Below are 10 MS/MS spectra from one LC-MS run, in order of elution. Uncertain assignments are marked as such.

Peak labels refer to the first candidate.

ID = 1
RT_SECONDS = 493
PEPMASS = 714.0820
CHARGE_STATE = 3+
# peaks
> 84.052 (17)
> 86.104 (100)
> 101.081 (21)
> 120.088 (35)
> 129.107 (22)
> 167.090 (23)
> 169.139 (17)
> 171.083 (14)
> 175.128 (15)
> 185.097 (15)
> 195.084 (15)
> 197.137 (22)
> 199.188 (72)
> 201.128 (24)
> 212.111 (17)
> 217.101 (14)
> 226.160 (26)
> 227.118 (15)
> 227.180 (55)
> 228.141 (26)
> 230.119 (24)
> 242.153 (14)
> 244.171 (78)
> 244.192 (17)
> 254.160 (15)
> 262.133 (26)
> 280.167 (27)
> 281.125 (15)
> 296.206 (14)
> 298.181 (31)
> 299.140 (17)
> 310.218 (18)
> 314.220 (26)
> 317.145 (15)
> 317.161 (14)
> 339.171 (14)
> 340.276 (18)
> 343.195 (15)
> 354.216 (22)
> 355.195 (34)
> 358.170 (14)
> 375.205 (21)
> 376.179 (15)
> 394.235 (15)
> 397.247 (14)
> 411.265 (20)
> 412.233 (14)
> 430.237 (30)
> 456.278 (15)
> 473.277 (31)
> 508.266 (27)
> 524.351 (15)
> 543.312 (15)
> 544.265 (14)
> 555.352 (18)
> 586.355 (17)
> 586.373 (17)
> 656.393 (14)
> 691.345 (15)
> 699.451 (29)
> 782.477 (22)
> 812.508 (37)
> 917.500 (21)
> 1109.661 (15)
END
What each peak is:
m/z 473.28: y4
m/z 586.36: y5 +L
m/z 699.45: y6 +L
m/z 812.51: y7 +L
m/z 555.35: y10 2+ +PSL
m/z 543.31: b5
m/z 656.39: b6 +I
m/z 917.50: b8 +NF
m/z 354.22: y3-H2O
m/z 355.20: y3-NH3
m/z 397.25: b4-H2O
Peptide call: ILSTQINFNPSLLLLTQPK
Confidence: fairly high
Chemical formula: C99H166N24O28
Observed mass: 2139.224 Da

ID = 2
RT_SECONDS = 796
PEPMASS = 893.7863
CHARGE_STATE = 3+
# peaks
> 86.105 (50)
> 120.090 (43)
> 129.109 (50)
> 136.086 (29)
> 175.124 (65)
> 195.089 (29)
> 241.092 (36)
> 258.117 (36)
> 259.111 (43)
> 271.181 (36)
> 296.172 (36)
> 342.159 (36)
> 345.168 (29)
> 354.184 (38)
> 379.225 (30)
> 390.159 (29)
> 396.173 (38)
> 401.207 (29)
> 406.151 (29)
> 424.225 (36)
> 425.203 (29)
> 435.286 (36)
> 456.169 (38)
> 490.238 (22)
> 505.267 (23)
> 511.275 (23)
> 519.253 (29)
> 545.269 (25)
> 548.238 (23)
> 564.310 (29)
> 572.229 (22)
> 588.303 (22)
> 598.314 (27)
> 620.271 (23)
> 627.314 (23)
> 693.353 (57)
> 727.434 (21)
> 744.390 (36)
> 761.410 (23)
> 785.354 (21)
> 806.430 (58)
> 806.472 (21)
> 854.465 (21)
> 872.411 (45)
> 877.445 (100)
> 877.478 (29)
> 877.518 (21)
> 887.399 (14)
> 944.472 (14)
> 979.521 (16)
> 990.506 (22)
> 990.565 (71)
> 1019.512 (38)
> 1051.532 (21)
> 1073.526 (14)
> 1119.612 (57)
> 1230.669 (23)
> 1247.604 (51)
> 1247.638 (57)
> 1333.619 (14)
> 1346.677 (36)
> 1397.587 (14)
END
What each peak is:
m/z 564.31: y4
m/z 693.35: y5 +E
m/z 806.43: y6 +I
m/z 877.48: y7 +A
m/z 990.57: y8 +L
m/z 1119.61: y9 +E
m/z 744.39: b7
m/z 1019.51: b9 +QF
m/z 1333.62: b12 +QGE
m/z 271.18: y2-NH3
m/z 598.31: b6-H2O
Peptide call: KAELSSQQFQGEVQELAIEEFLR
Confidence: fairly high
Chemical formula: C118H187N31O40
Observed mass: 2678.337 Da

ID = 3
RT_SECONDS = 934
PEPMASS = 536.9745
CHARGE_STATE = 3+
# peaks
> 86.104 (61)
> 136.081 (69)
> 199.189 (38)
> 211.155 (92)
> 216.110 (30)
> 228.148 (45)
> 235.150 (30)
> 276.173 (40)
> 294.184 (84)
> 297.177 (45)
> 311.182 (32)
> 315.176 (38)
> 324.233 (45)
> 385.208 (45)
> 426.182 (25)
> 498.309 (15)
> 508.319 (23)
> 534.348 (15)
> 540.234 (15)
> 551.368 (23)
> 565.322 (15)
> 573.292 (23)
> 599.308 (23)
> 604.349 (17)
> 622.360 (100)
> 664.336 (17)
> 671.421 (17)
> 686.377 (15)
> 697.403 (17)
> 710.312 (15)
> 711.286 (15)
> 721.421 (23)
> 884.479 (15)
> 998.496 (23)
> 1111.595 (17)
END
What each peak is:
m/z 294.18: y2 +FK
m/z 508.32: y4 +TI
m/z 622.36: y5 +N
m/z 721.42: y6 +V
m/z 884.48: y7 +Y
m/z 1111.60: y9 +IN
m/z 385.21: b4
m/z 276.17: y2-H2O
m/z 604.35: y5-H2O
Peptide call: SSPLIINYVNTIFK
Confidence: high
Chemical formula: C76H121N17O21
Observed mass: 1607.902 Da

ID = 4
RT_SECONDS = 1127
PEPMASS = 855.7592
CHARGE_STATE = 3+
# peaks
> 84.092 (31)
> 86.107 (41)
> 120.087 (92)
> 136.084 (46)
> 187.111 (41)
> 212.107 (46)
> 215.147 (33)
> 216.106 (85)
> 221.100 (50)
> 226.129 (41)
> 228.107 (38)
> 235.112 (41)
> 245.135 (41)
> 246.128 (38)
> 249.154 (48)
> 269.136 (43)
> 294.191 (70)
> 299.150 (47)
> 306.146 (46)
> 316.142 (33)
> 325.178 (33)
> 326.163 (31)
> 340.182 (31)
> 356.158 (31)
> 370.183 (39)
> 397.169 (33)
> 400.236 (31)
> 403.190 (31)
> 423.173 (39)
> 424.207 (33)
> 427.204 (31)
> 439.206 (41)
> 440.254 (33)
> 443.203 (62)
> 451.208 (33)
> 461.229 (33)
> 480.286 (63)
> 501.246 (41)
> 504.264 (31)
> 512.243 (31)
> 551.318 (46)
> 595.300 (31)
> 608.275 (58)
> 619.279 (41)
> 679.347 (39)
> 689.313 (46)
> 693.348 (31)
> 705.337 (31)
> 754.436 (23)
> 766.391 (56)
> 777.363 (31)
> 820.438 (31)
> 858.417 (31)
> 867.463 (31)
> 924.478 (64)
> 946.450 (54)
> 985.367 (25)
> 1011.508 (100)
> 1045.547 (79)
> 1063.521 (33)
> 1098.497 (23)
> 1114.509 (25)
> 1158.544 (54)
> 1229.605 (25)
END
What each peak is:
m/z 480.29: y4
m/z 551.32: y5 +A
m/z 867.46: y8 +TSQ
m/z 924.48: y9 +G
m/z 1011.51: y10 +S
m/z 1229.61: y12 +AF
m/z 1063.52: b11
m/z 693.35: y14-H2O 2+
m/z 689.31: b7-H2O
m/z 946.45: b10-H2O
m/z 1045.55: b11-H2O
m/z 306.15: internal SAF
Peptide call: YGVSAQTIGSVVSSAFSGTSQASVFK
Confidence: fairly high
Chemical formula: C113H177N29O39
Observed mass: 2564.256 Da

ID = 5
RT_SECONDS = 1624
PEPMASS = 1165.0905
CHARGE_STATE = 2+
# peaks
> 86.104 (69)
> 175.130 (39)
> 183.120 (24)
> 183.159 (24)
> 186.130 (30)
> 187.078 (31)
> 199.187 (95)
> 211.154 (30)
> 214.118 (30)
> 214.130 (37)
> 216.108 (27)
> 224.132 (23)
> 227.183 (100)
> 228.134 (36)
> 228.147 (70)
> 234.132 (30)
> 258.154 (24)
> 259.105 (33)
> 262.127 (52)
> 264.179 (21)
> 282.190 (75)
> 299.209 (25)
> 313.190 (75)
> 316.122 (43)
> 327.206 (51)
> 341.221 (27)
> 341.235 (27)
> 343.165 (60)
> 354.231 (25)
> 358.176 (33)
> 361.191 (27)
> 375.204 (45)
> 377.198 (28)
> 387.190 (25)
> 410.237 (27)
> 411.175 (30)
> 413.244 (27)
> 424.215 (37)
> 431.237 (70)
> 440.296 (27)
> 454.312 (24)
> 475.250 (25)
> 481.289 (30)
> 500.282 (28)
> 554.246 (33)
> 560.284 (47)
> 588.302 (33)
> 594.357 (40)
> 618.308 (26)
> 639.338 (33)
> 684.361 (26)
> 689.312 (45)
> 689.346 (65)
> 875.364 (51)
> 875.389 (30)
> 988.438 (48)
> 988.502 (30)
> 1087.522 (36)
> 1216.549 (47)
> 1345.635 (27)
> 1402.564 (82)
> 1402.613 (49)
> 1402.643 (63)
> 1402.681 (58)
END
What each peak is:
m/z 431.24: y4
m/z 560.28: y5 +E
m/z 689.31: y6 +E
m/z 875.39: y8 +GE
m/z 1087.52: y10 +VL
m/z 1345.64: y12 +EE
m/z 1402.64: y13 +G
m/z 228.15: y2-H2O
Peptide call: IILNVNFIGEEVLGEEEANAR
Confidence: fairly high
Chemical formula: C102H165N27O35
Observed mass: 2328.166 Da

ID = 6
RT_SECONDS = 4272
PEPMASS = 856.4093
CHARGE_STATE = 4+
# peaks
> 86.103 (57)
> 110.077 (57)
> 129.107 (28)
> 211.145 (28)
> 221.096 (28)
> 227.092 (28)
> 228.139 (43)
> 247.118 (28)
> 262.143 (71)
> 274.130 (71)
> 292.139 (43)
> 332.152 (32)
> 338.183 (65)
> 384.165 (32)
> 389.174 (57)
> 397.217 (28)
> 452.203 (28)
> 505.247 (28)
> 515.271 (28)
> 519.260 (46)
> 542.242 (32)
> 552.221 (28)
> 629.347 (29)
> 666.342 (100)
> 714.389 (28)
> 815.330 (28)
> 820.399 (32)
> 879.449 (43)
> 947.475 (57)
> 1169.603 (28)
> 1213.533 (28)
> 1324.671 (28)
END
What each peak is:
m/z 262.14: y2 +DK
m/z 666.34: y6
m/z 338.18: b3 +VTH
m/z 1213.53: b11
m/z 519.26: internal IYQN
m/z 542.24: internal PISED
Peptide call: VTHPISEDYGNVFEYGMIYQNLSVFSGLDK
Confidence: low
Observed mass: 3421.608 Da

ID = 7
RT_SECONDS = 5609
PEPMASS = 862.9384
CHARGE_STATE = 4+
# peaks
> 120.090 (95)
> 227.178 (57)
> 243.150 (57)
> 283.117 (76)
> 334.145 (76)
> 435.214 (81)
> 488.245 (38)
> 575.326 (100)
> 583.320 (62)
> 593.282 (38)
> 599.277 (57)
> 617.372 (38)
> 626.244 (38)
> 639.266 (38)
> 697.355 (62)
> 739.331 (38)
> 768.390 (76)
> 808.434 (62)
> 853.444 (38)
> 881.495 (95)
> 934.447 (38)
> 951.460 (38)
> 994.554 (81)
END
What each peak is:
m/z 575.33: y5
m/z 334.15: b3 +DAF
m/z 697.36: b6 +IIH
m/z 768.39: b7 +A
m/z 881.50: b8 +L
m/z 994.55: b9 +I
m/z 626.24: internal PYSYD
Peptide call: DAFIIHALIPYSYDTIIMDLDSPAPTPPSFK
Confidence: low
Observed mass: 3447.724 Da

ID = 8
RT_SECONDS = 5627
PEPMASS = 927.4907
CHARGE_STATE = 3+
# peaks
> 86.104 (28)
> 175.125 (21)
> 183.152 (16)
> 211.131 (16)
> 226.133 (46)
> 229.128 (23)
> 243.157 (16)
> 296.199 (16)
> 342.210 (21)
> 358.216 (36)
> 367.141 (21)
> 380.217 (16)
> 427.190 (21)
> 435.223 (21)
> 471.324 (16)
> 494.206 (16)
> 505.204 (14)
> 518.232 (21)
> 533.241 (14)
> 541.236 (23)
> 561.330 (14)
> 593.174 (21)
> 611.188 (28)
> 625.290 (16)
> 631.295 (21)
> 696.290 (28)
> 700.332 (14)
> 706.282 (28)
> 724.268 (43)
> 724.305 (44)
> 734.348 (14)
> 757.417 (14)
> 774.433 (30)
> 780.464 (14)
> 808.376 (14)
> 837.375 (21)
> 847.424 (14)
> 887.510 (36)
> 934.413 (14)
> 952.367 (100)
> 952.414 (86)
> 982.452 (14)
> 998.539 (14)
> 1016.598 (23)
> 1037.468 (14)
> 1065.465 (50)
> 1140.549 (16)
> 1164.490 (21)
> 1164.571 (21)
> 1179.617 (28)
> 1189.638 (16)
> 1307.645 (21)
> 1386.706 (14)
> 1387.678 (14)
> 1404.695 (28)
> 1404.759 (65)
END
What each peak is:
m/z 1404.76: y12
m/z 367.14: b4
m/z 837.38: b8
m/z 952.41: b9 +D
m/z 1065.47: b10 +I
m/z 533.24: b10 2+
m/z 1164.57: b11 +V
m/z 757.42: y6-NH3
m/z 706.28: b7-H2O
m/z 358.22: internal LPF
Peptide call: HGGDEDLLDIVLVPGAYELPFILER
Confidence: low
Alternatives: HGGDEDLLDLVLVPGAYELPFILER (low)
The sequence fits with Ile and with Leu.
Observed mass: 2779.450 Da

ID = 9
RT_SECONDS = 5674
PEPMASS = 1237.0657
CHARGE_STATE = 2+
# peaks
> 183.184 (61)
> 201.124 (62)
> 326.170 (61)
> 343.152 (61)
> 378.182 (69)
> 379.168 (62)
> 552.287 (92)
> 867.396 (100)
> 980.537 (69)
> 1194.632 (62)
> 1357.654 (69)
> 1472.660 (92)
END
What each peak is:
m/z 552.29: y4
m/z 867.40: y6 +EW
m/z 1357.65: y10
m/z 1472.66: y11 +D
m/z 201.12: a2
m/z 326.17: internal PLD
Peptide call: DLNPLDFSVDYVDLEWFETR
Confidence: low
Observed mass: 2472.117 Da

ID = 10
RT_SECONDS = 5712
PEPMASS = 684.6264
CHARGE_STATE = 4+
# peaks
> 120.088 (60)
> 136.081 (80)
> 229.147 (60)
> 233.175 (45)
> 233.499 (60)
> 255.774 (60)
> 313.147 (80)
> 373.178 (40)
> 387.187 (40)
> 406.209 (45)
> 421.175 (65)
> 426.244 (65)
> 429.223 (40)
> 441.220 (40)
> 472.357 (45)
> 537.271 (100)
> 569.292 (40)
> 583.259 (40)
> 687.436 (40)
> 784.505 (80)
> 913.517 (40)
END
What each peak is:
m/z 472.36: y4
m/z 687.44: y6 +SQ
m/z 784.51: y7 +P
m/z 373.18: b4
Peptide call: VSEGIISLYEQLTEIFEPSQLVLK
Confidence: low
Observed mass: 2734.476 Da

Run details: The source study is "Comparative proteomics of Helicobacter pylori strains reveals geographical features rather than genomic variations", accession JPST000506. Bacterial cell lysates digested with trypsin, with phosphopeptide analysis; LC-MS/MS on Q Exactive and TripleTOF 5600 instruments. Protein digestion was performed with trypsin.